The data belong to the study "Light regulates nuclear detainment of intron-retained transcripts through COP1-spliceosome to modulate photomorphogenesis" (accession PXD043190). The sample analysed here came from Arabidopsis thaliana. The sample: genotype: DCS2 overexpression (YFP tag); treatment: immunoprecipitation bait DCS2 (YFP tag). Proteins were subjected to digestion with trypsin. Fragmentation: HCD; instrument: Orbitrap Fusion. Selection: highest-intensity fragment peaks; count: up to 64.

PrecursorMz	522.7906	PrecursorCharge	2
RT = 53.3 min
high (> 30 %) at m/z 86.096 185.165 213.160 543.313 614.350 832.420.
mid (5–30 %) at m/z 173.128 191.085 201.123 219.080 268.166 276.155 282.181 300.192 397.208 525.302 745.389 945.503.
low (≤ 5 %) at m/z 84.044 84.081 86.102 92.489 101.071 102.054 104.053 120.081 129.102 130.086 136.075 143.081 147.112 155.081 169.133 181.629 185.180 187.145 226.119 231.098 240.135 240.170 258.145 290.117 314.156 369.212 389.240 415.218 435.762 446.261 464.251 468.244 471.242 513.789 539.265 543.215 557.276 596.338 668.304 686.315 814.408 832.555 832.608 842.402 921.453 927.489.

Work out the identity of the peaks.
84.04 imm(E-H2O) | 84.08 imm(K-NH3) | 86.10 imm(L/I) | 102.05 imm(E) | 104.05 imm(M) | 129.10 y1-H2O | 130.09 y1-NH3 | 147.11 y1 | 155.08 int(PG) | 173.13 int(LS-CO) | 185.17 a2 | 191.09 int(SM-CO) | 201.12 int(LS) | 213.16 b2 | 219.08 int(SM) | 226.12 int(APG) | 258.15 y2-H2O | 268.17 int(PGL) | 276.16 y2 | 282.18 b3-H2O | 290.12 int(SMA) | 300.19 b3 | 389.24 y3 | 397.21 int(PGLE) | 446.26 y4 | 464.25 y9-H2O^2+ | 513.79 parent-H2O^2+ | 525.30 y5-H2O | 543.31 y5 | 596.34 y6-H2O | 614.35 y6 | 745.39 y7 | 814.41 y8-H2O | 832.42 y8 | 927.49 y9-H2O | 945.50 y9

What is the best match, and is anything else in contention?
VLSMAPGLEK [0.99]

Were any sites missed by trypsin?
Missed cleavages: none.

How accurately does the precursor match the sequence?
Error -1.8 ppm vs. calculated m/z 522.7915.

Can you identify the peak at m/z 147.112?
m/z 147.112 is identified as y1, representing the last residue (K), charge 1+.

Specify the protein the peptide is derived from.
ATP sulfurylase 2 (APS2, Q43870), residues 387 to 396 (shared; other genes: 1).